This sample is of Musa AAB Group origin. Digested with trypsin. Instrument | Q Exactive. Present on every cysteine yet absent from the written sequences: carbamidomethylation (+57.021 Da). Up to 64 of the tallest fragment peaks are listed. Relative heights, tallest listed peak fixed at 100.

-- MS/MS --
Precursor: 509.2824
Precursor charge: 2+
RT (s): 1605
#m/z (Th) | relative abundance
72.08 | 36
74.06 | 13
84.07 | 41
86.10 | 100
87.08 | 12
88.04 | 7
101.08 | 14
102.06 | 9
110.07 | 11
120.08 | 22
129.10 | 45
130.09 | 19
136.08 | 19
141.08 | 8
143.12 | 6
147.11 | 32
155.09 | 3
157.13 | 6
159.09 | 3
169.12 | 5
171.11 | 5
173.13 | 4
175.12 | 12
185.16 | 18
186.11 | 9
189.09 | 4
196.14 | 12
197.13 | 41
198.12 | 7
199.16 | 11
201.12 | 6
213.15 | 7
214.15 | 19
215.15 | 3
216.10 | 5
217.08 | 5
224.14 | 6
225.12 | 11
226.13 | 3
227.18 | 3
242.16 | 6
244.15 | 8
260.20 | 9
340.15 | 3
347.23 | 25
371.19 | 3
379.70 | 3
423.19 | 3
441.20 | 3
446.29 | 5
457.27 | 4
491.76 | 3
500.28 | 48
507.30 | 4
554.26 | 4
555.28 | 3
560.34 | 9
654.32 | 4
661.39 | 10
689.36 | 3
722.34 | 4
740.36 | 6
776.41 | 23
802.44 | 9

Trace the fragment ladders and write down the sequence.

The neutral mass calculated from the precursor m/z 509.2824 and charge 2+ is 1016.550 Da.

Here is the y series, read from the C-terminus and starting from water plus a proton (19.018):
y1 147.11: +128.09 = K
y2 260.20: +113.09 = L/I
y3 347.23: +87.03 = S
y4 446.29: +99.06 = V
y5 560.34: +114.05 = N
y6 661.39: +101.05 = T
y7 776.41: +115.02 = D
From the final y ion to the full peptide (MH+): 241.15 = a gap that may be L/I + Q (this step gives no order)

These steps get as far as <gap 241.15>DTNVSLK, leaving the gaps open. Each L may be isoleucine.

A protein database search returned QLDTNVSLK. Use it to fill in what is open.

QL accounts for the 241.15 gap (calc. 241.143).
Its calculated mass is 1016.550 Da, and the precursor gives 1016.550.

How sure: very high
Fragment ions:
86.10: immonium L/I
500.28: precursor-H2O++
72.08: immonium V
147.11: y1
347.23: y3
776.41: y7
130.09: y1-NH3
214.15: a2
74.06: immonium T
225.12: b2-NH3
661.39: y6
260.20: y2
560.34: y5
88.04: immonium D
224.14: b2-H2O
740.36: b7-H2O
201.12: int. SL
216.10: int. TN
217.08: int. DT
446.29: y4
554.26: b5-H2O
173.13: int. SL-CO
189.09: int. DT-CO
379.70: y7-H2O++
441.20: b4-NH3
340.15: b3-NH3